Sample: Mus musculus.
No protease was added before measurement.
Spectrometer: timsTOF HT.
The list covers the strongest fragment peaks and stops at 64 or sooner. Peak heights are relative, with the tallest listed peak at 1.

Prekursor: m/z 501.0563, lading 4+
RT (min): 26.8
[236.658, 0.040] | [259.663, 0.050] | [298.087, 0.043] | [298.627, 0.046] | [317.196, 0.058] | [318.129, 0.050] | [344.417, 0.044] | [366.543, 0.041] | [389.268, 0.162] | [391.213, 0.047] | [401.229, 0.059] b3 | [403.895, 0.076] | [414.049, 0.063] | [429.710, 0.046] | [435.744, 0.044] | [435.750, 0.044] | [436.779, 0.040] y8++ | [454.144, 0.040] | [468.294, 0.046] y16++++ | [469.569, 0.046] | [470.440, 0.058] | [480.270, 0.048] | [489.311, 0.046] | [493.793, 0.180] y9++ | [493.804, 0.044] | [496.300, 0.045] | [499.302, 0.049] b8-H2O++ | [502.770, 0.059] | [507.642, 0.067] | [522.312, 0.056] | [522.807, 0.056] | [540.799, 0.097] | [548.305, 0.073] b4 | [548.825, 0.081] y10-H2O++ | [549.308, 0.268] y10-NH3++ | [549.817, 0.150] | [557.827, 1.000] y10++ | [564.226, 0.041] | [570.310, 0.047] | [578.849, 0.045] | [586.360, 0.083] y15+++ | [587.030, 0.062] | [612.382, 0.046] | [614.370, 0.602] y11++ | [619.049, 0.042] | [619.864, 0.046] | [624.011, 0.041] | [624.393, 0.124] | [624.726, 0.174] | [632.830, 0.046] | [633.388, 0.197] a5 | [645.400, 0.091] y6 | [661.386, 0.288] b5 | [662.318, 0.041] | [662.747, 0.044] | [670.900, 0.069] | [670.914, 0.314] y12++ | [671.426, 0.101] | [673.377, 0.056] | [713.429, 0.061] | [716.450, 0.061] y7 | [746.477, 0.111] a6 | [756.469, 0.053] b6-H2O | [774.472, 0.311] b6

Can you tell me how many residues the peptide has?
It has 17 residues.

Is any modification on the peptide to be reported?
None to report.

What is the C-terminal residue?
That is alanine (A).

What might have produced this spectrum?
MIRFILIQNRAGKTRLA
P(correct): 99%